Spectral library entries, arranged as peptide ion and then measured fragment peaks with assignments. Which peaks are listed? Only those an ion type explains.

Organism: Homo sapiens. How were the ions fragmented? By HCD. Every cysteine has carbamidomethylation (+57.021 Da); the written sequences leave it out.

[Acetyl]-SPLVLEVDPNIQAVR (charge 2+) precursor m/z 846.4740
158.093 14 y1-NH3
175.120 104 y1
183.150 126 int(PL-CO)
185.165 45 int(LV-CO)
209.093 187 b2-H2O
211.145 217 int(PL)
212.104 32 int(PN)
213.161 45 int(LV)
227.103 280 b2
243.134 26 int(LE)
274.188 20 y2
310.214 194 int(PLV)
312.193 95 a3
322.178 13 b3-H2O
340.188 539 b3
342.204 45 int(VLE)
345.226 39 y3
411.262 33 a4
421.246 14 b4-H2O
423.298 44 int(PLVL)
439.257 370 b4
473.285 58 y4
524.285 16 int(PNIQA)
524.348 18 a5
552.342 218 b5
651.412 14 int(PLVLEV)
681.389 34 b6
700.413 20 y6
780.448 28 b7
797.465 999 y7
912.492 233 y8
1011.561 183 y9
1122.604 20 y10-H2O
1123.586 18 y10-NH3
1140.603 178 y10
1253.691 201 y11
1352.758 29 y12
ID confidence: 99%